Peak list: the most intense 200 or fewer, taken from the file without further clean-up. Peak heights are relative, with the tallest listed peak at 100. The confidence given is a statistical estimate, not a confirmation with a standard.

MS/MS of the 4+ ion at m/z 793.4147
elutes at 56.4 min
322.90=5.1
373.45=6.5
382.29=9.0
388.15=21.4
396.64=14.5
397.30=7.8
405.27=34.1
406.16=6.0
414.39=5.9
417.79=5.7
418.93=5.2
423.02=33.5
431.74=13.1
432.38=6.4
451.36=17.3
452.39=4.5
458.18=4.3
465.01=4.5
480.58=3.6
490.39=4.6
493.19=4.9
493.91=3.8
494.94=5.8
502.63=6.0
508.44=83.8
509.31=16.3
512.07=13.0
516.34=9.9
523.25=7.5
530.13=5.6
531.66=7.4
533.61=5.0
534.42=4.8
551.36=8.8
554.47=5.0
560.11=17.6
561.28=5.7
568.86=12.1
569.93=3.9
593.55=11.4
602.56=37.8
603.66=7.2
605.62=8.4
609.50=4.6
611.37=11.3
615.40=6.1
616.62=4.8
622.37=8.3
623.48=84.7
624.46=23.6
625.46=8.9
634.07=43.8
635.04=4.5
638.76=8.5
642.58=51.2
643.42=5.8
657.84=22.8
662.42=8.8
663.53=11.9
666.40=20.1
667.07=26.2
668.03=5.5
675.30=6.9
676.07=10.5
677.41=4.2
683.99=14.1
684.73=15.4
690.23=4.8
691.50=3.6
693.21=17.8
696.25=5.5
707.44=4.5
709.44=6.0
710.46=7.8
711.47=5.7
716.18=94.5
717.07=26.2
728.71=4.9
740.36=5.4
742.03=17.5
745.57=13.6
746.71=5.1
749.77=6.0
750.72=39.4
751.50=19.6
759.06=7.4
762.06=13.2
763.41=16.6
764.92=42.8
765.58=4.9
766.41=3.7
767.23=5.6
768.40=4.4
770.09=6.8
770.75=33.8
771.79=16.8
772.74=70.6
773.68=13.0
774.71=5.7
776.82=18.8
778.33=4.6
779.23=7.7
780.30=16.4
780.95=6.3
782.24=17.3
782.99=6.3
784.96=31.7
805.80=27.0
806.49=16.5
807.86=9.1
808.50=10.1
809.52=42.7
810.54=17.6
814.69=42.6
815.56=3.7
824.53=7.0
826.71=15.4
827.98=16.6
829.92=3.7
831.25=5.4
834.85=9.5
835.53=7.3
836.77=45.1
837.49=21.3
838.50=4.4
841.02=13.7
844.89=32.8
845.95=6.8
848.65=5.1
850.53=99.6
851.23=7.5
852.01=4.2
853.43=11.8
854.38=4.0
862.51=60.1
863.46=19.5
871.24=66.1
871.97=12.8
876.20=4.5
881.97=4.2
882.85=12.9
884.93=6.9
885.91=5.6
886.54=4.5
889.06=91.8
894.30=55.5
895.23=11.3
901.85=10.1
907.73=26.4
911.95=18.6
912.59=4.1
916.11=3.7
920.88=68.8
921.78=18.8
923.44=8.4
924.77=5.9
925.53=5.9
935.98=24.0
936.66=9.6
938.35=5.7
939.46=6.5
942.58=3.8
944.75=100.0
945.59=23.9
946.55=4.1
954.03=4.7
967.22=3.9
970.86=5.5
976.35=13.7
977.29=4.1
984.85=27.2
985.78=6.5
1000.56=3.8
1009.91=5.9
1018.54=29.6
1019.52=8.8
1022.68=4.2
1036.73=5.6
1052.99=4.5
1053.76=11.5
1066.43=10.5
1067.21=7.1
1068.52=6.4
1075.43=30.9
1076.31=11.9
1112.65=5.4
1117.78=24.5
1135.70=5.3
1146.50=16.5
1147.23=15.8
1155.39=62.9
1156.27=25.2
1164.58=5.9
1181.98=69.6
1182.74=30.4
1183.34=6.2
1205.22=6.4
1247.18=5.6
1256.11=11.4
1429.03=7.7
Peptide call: K(+304.21)TQTVC(+57.02)NFTDGALVQHQEWDGK(+304.21), 95%; else (+304.21)-KTQTVC(+57.02)NFTDGALVQHQEWDGK(+304.21), 5%
The peaks do not settle the modification site.
Theoretical neutral mass: 3169.6112 Da
Precursor mass error: +5.8 ppm
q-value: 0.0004
From protein: Fatty acid-binding protein 5 (FABP5, Q01469)
Location: 82-103
Organism: Homo sapiens
Order not shown by the fragments: K1-Q3, G11-A12, H16-E18
Peak assignments for the first candidate: 451.36 is y1 +K(+304.21) | 508.44 is y2 +G | 623.48 is y3 +D | 809.52 is y4 +W | 602.56 is y7++ +HQE | 716.18 is y9++ +VQ | 772.74 is y10++ +L | 836.77 is y12++ +GA | 894.30 is y13++ +D | 944.75 is y14++ +T | 1075.43 is y16++ +NF | 1155.39 is y17++ +C(+57.02) | 770.75 is y17+++ | 662.42 is b3 +K(+304.21)TQ | 763.41 is b4 +T | 382.29 is b4++ | 862.51 is b5 +V | 1022.68 is b6 +C(+57.02) | 512.07 is b6++ | 568.86 is b7++ +N | 642.58 is b8++ +F | 693.21 is b9++ +T | 750.72 is b10++ +D | 814.69 is b12++ +GA | 871.24 is b13++ +L | 920.88 is b14++ +V | 984.85 is b15++ +Q | 1181.98 is b18++ +HQE | 850.53 is b19+++ +W | 516.34 is b2-H2O | 405.27 is a1 or y4++ | 1066.43 is y6 or y16-H2O++ | 452.39 is y1 M+1 | 509.31 is y2 M+1 | 624.46 is y3 M+1 | 810.54 is y4 M+1 | 863.46 is b5 M+1

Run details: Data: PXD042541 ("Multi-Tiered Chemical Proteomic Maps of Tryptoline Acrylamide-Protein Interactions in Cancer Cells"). Origin (species): Homo sapiens. The proteins were cleaved with trypsin. Dissociation method: CID. Low-resolution MS/MS; allow 0.5 m/z on fragment masses.